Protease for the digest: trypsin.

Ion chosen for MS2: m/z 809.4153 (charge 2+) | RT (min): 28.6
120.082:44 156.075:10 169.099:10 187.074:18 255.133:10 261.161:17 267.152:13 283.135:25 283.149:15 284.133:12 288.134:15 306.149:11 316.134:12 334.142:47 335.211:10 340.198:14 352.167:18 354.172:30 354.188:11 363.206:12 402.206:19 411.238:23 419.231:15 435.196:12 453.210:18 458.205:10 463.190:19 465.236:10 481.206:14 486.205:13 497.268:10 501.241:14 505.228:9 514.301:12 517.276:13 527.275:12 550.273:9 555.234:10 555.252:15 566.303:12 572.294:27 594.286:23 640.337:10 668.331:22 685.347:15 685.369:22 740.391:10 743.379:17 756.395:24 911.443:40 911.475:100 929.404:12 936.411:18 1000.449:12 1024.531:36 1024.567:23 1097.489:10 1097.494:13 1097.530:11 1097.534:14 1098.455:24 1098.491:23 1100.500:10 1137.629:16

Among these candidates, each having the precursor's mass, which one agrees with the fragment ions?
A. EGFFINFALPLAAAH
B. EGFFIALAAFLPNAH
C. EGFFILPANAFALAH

Choose C, EGFFILPANAFALAH. b and y ion matches: 7 for A, 7 for B and 11 for C.

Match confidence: very strong
Ion assignments:
  120.082 imm. F
  156.075 y1
  187.074 b2
  306.149 a3
  316.134 b3-18
  334.142 b3
  340.198 y3
  352.167 int. GFF
  411.238 y4
  453.210 a4
  463.190 b4-18
  481.206 b4
  501.241 int. PANAF
  594.286 b5
  743.379 y7
  911.475 y9
  1024.567 y10
  1137.629 y11